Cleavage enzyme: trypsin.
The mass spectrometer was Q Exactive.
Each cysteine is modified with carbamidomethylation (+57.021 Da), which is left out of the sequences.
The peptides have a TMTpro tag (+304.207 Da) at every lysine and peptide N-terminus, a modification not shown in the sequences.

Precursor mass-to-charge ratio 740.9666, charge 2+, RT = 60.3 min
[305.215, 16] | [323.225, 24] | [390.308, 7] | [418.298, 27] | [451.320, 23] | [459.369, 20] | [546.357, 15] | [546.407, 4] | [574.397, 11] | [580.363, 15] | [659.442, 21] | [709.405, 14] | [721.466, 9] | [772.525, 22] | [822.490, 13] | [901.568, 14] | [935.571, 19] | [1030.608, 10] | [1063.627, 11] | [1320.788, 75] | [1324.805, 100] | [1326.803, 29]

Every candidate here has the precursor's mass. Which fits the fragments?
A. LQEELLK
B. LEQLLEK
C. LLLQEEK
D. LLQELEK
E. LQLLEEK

E.

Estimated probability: 95%
Not ruled out: LQILEEK - 5%
Marked peaks (top candidate): 305.22 [intact tag], 418.30 [b1], 451.32 [y1], 546.36 [b2], 580.36 [y2], 659.44 [b3], 709.41 [y3], 772.53 [b4], 822.49 [y4], 901.57 [b5], 935.57 [y5], 1030.61 [b6], 1063.63 [y6]